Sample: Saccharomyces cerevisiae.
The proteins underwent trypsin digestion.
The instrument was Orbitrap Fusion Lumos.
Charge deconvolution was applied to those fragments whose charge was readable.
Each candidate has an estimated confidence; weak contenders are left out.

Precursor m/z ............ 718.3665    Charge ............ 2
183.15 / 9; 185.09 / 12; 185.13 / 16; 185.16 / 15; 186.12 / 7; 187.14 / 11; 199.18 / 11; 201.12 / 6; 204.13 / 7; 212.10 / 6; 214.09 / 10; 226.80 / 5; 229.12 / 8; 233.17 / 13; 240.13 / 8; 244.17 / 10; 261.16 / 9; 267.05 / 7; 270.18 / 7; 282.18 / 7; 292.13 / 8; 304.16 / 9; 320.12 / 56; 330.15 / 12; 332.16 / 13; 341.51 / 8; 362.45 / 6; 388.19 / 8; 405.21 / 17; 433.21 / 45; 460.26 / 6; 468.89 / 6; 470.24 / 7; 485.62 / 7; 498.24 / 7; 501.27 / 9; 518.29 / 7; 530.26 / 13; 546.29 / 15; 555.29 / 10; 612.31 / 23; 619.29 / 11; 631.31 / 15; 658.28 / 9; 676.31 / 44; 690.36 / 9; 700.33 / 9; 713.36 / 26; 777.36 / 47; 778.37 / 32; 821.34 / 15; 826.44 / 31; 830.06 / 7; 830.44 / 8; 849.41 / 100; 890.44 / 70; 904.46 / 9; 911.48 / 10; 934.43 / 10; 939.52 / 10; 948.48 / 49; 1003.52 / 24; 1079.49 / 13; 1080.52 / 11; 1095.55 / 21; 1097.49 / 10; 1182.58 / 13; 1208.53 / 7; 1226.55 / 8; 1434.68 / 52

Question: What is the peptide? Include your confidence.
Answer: GDFLIITGPNM[Oxidation]GGK [very high]

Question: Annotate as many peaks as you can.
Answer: 186.12 = y2-H2O; 204.13 = y2; 261.16 = y3; 292.13 = a3; 320.12 = b3; 330.15 = y7-NH3++; 405.21 = a4; 433.21 = b4; 518.29 = a5; 546.29 = b5; 555.29 = y6-CH4SO; 612.31 = y7-CH4SO; 619.29 = y6; 676.31 = y7; 713.36 = y8-CH4SO; 777.36 = y8; 826.44 = y9-CH4SO; 890.44 = y9; 939.52 = y10-CH4SO; 1003.52 = y10

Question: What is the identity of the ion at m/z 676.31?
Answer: mz=676.31; ion=y7; description=the last 7 residues (GPNMGGK), charge 1+

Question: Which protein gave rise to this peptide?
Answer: DNA mismatch repair protein MSH2 (MSH2, P25847), residues 681 to 694.